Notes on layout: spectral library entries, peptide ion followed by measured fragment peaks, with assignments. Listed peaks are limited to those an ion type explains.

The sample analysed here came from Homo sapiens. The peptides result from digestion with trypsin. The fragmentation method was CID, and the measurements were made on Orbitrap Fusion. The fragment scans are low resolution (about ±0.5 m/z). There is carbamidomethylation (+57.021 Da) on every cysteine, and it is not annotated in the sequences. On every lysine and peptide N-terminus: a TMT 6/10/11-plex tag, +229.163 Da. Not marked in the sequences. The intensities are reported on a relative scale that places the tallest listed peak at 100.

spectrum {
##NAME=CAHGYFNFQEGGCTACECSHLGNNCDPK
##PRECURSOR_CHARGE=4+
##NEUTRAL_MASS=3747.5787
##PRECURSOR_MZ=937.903
peak_mz	Int.	assignment
409.65	12	b5^2
473.27	100	y2
474.26	29	y2 isotope
540.44	45	b7^2
598.25	19	b3
613.73	22	b8^2
677.78	30	b9^2
742.55	92	b10^2
770.99	29	b11^2
818.38	12	b5
862.38	12	y5
879.51	20	b13^2
906.27	19	b21^3
910.54	29	y13^2
946.01	10	y14^2
965.51	21	b6 or b15^2
996.67	24	y15^2
1001.40	11	b24^3
1033.47	13	y7
1034.47	9	y7 isotope
1045.68	14	b16^2
1051.54	10	a7 or y25^3
1076.64	22	y16^2
1079.40	11	b7
1092.89	31	b26^3
1104.94	12	y17^2
1133.68	100	y18^2
1198.23	65	y19^2
1226.42	12	b8
1227.48	9	b8 isotope
1262.33	18	y20^2
1392.83	9	y22^2
}
Reliability: confident

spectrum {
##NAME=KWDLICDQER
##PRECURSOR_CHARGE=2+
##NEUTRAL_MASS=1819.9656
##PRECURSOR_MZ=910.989
peak_mz	Int.	assignment
415.19	6	y3-NH3
432.15	39	y3
587.26	15	b1
695.23	18	b7^2
707.17	6	y5
745.43	3	a2
773.44	7	b2
823.77	12	b9^2
888.47	100	b3
889.60	7	b3 isotope
901.99	39	precursor-H2O^2
933.34	81	y7
934.35	12	y7 isotope
1001.56	6	b4
1048.42	8	y8
1049.30	4	y8 isotope
1114.52	11	b5
1234.52	32	y9
1235.45	4	y9 isotope
1389.68	96	b7
1390.61	14	b7 isotope
1646.82	19	b9
}
Reliability: confident

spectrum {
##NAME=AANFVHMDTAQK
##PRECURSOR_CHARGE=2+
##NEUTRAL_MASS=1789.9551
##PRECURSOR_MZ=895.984
peak_mz	Int.	assignment
301.11	7	b1
372.22	8	b2
376.28	18	y1
486.16	25	b3
487.33	5	b3 isotope
504.31	20	y2
575.28	14	y3
605.34	13	a4
633.32	48	b4
676.38	97	y4
677.28	7	y4 isotope
704.31	14	a5
732.31	75	b5
733.19	11	b5 isotope
745.84	5	y11^2
791.36	34	y5
869.39	36	b6
887.18	40	precursor-H2O^2
922.43	45	y6
1000.36	32	b7
1041.38	8	y7-H2O
1059.51	100	y7
1060.34	17	y7 isotope
1115.46	95	b8
1116.40	7	b8 isotope
1158.55	30	y8
1198.52	9	b9-H2O
1216.59	7	b9
1269.42	6	b10-H2O
1287.64	9	b10
1305.59	19	y9
1415.60	19	b11
1419.68	11	y10
1490.66	14	y11
1491.73	4	y11 isotope
}
Reliability: confident

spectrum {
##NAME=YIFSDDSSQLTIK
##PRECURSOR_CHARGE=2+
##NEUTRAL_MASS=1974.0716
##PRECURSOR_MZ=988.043
peak_mz	Int.	assignment
376.12	39	y1
393.07	35	b1
478.35	9	a2
489.26	18	y2
506.30	26	b2
590.38	35	y3
653.30	12	b3
703.49	19	y4
740.30	14	b4
855.39	50	b5
918.38	13	y6
952.35	12	b6-H2O
970.42	81	b6
971.23	8	b6 isotope
978.95	23	precursor-H2O^2
1005.44	100	y7
1006.41	11	y7 isotope
1057.29	12	b7
1120.60	55	y8
1144.33	21	b8
1235.70	15	y9
1272.49	36	b9
1322.62	33	y10
1385.56	29	b10
1468.61	15	b11-H2O
1469.65	86	y11
1486.69	18	b11
1581.63	20	b12-H2O
1582.66	29	y12 or b12-NH3
1599.71	26	b12
}
Reliability: confident